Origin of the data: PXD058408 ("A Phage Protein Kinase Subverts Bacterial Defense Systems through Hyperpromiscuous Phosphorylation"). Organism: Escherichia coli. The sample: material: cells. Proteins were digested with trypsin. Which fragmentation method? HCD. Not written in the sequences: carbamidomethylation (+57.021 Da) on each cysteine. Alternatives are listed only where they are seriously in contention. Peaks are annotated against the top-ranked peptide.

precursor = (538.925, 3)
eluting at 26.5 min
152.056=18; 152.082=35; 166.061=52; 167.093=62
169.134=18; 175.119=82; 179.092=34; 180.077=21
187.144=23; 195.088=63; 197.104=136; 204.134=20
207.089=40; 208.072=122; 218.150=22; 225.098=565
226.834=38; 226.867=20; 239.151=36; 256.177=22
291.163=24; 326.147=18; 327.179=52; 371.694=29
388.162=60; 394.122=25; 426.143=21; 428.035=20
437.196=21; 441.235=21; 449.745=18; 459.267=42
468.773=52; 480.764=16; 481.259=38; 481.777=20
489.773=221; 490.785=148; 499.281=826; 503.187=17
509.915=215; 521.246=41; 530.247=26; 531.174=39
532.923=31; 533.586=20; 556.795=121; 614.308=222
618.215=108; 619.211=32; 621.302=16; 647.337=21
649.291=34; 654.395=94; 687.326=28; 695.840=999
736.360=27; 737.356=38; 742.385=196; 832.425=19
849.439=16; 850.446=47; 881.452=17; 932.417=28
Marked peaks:
175.119  y1
197.104  a2
207.089  b2-H2O
225.098  b2
256.177  internal VR
371.694  y7++
388.162  b3
394.122  internal YDD
437.196  b7++
441.235  y8-NH3++
449.745  y8++
459.267  y4
499.281  y9++
503.187  b4
509.915  y13+++
532.923  precursor-H2O+++
556.795  y10++
614.308  y11++
618.215  b5
687.326  y12-NH3++
695.840  y12++
742.385  y7
881.452  y8-NH3
Peptide candidates:
* SHYDDVRPGEVGQR: very high, 99%
Modifications: none; Calculated monoisotopic mass: 1613.7546 Da; Explained intensity: 69%; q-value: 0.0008; Measured neutral mass: 1613.753 Da; Termini: one end was not made by the enzyme; Residues whose order the peaks leave open: P8-E10, V11-Q13